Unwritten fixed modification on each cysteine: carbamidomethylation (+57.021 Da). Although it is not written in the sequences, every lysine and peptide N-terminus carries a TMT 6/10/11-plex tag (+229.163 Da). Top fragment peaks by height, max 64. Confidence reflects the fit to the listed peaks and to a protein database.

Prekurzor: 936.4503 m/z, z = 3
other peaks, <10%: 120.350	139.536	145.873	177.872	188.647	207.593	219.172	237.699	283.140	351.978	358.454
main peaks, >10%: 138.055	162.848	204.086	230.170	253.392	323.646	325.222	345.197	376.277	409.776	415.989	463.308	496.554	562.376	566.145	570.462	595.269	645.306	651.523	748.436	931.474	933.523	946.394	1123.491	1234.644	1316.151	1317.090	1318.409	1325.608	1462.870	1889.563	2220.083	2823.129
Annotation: y1 at 376.28 | y2 at 463.31 | y3 at 562.38 | y5 at 748.44 | y8 at 933.52 | y11 at 1234.64 | y17++ at 931.47 | b1 at 345.20 | b4 at 645.31 | b7 at 946.39 | b9++ at 595.27 | b21++ at 1123.49 | cleaved tag at 230.17
Ranking:
1. DQGDGEDSRSPEAATEGGAGEVSK (prob. 90%)
Mods: only the fixed ones
Calculated mass: 2806.3259 Da
Matched intensity: 56%
Bond coverage: 10 of 23
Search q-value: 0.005
Species: Homo sapiens
Measured neutral mass: 2806.329 Da

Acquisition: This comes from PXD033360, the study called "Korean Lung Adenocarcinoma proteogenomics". Sample species: Homo sapiens. Sample conditions: material: lung tissue; clinical group: never-smoker lung adenocarcinoma without EGFR or ALK alteration; extract: tryptic peptides, high-pH reversed-phase fraction, global proteome; fraction: 20. The peptides result from digestion with trypsin. Mass spectrometer Q Exactive, fragmentation HCD.